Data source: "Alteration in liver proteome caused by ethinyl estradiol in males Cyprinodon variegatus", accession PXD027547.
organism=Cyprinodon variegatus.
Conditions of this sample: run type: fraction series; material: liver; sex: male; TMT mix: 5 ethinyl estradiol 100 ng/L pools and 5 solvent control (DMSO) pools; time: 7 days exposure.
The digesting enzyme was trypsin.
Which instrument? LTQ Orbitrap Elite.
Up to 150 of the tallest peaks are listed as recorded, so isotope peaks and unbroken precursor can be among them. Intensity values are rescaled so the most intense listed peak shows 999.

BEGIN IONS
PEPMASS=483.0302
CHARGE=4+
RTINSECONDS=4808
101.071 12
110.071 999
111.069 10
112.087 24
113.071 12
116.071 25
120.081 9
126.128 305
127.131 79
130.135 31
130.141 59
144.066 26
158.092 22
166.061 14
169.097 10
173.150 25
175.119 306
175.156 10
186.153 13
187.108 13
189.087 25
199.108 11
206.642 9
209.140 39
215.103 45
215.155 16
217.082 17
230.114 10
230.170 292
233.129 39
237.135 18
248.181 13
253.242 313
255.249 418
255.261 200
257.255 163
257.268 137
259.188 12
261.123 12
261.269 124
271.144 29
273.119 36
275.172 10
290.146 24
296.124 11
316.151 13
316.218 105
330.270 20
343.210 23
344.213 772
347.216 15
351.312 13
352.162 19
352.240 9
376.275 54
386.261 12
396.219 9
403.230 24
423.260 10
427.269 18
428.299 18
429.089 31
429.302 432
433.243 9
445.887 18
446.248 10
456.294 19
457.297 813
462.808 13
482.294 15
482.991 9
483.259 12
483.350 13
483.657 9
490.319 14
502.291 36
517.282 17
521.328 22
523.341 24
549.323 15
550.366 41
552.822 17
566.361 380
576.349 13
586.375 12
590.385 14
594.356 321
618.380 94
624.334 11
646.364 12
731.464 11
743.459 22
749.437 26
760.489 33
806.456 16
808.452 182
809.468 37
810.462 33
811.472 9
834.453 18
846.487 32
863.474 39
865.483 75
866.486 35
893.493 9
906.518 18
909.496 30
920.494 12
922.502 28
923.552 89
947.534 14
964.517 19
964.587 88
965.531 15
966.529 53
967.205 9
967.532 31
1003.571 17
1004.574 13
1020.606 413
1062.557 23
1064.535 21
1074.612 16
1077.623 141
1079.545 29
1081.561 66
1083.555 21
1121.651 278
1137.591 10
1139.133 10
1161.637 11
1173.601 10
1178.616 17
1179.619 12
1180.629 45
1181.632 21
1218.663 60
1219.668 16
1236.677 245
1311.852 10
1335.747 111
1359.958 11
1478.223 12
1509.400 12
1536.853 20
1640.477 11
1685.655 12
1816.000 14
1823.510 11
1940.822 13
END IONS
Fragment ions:
110.071,imm(H)
112.087,imm(R-NH3)
126.128,reporter
127.131,reporter
130.135,reporter
130.141,reporter
158.092,y1-NH3
175.119,y1
187.108,int VD-CO
189.087,int DT-CO
199.108,int TP
209.140,int HV-CO
215.103,int VD
217.082,int DT
230.170,intact tag
233.129,int PY-CO
237.135,int HV
261.123,int PY
273.119,y2-NH3
290.146,y2
316.151,int VDT
316.218,a1
344.213,b1
347.216,b4^2
352.162,int HVD
396.219,b5-NH3^2
403.230,y3
429.302,a2
446.248,b6-H2O^2
457.297,b2
502.291,y6-NH3^2
521.328,int YK[+229.1629]
552.822,y7-NH3^2
566.361,a3
576.349,b3-H2O
586.375,int K[+229.1629]ID
594.356,b3
618.380,int PYK[+229.1629]
731.464,int PYK[+229.1629]I
743.459,y4-NH3
749.437,int YK[+229.1629]ID
760.489,y4
808.452,b5
846.487,int PYK[+229.1629]ID
906.518,y5-NH3
909.496,b6
923.552,y5
1003.571,y6-NH3
1004.574,y6-NH3 isotope
1020.606,y6
1121.651,y7
1218.663,y8-H2O
1219.668,y8-H2O isotope
1236.677,y8
1335.747,y9
Suggested sequence: [+229.1629]-NIHVDTPYK[+229.1629]IDR 0.99
Mods: a TMT 6/10/11-plex tag on the N-terminus and a TMT 6/10/11-plex tag on K9; Calculated monoisotopic mass: 1928.0885 Da; Mass error: +1.6 ppm; Explained intensity: 69%; Cleavages seen: 11 of 11; Stretches of unproven order: none